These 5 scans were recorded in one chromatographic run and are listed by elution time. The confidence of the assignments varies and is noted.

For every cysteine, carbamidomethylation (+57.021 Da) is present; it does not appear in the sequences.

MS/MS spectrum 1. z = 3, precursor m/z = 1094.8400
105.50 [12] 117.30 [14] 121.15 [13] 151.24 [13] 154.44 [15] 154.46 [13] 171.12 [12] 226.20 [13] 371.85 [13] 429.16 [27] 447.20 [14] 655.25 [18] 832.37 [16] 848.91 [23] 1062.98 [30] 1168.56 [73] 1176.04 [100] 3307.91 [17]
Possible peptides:
#1 WLM[+15.9949]DGAAAVPEPSEDPTSKDPQSPEGQAQAR with an M+1 precursor, probability 55%
#2 something else, probability 45%
What each peak is: 1168.56 y11, 848.91 y16 2+, 1062.98 y20 2+, 1176.04 y22 2+, 447.20 b3, 832.37 b8, 429.16 int. PSED, 655.25 int. PEPSED

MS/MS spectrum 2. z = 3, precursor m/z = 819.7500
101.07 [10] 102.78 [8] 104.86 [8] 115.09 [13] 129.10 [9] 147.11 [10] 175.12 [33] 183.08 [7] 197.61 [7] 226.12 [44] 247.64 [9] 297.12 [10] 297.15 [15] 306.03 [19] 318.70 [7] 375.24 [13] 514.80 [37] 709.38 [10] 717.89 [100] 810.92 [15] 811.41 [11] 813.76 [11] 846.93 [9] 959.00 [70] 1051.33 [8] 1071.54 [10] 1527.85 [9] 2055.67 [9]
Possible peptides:
#1 QADPQPQAWPPPDSPVRVDTVR with an M+1 precursor, probability 85%
#2 something else, probability 15%
Modifications: none
Formula: C108H166N32O34
Taxon: Homo sapiens
Residues whose order the peaks leave open: Q1-Q5, P6-A8, P10-D13, S14-D19, T20-V21
What each peak is: 175.12 y1, 375.24 y3, 514.80 y9 2+, 717.89 y13 2+, 810.92 y14 2+, 959.00 y17 2+, 709.38 y13-NH3 2+, 183.08 b2-NH3, 297.12 b3-H2O, 101.07 a1, 226.12 int. PQ, 297.15 int. PQA

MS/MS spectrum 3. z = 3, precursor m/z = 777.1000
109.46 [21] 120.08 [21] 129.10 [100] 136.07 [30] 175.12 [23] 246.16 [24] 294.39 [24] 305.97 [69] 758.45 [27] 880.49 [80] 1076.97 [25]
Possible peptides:
#1 KVLDLSDKYTATLPNQVGIPR with an M+1 precursor, probability 60%
#2 something else, probability 40%
What each peak is: 175.12 y1, 880.49 y8, 136.07 imm Y

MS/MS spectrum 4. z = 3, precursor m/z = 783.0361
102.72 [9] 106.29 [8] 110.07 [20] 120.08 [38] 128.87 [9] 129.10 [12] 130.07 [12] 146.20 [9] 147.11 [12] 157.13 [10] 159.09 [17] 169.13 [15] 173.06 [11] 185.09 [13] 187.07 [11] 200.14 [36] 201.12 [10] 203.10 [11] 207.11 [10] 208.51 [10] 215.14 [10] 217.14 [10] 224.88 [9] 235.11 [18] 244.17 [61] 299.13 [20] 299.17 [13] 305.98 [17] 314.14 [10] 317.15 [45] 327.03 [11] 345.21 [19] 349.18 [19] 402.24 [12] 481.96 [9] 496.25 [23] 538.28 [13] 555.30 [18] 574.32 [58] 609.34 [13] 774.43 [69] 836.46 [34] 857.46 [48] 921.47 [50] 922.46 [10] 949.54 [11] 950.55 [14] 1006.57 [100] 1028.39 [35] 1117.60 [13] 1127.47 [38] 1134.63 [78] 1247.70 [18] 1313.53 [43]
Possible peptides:
#1 N[+0.9840]GANEGFHEAVGEIM[+15.9949]SLSAATPK, probability 80%
#2 NGAN[+0.9840]EGFHEAVGEIM[+15.9949]SLSAATPK, probability 5%
#3 something else, probability 15%
The doubt is over which residue is modified.
Taxon: Homo sapiens
What each peak is, assuming the first: 147.11 y1, 244.17 y2, 345.21 y3, 574.32 y6, 774.43 y8, 921.47 y9, 173.06 b2, 1028.39 b10, 1127.47 b11, 1313.53 b13, 129.10 y1-H2O, 857.46 y9-CH4SO, 922.46 y18-NH3 2+, 110.07 imm H, 120.08 imm F

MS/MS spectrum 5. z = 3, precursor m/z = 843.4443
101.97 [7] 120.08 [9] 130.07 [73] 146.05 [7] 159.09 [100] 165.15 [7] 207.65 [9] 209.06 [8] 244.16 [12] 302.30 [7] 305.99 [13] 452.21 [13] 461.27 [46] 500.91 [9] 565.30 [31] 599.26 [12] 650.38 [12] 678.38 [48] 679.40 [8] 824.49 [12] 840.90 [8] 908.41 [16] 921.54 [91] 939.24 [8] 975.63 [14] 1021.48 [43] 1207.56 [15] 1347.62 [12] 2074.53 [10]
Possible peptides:
#1 [+42.0106]-LVEQHGSDIWWTLPPEQLLPK, probability 35%
#2 something else, probability 65%
What each peak is: 244.16 y2, 824.49 y7, 921.54 y8, 461.27 y8 2+, 908.41 b8, 1021.48 b9, 1207.56 b10, 452.21 int. PPEQ, 565.30 int. PPEQL, 678.38 int. PPEQLL, 159.09 imm W

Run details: The sample is from Homo sapiens. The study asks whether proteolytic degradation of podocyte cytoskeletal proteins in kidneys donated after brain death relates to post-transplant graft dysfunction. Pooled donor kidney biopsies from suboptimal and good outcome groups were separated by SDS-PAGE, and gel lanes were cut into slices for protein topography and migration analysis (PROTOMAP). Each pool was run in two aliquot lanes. Sample conditions: run type: fraction series; material: kidney cortex biopsy, pooled; fraction: gel slice 07. Enzymatic digestion was performed using trypsin. Note that the instrument was Q Exactive HF.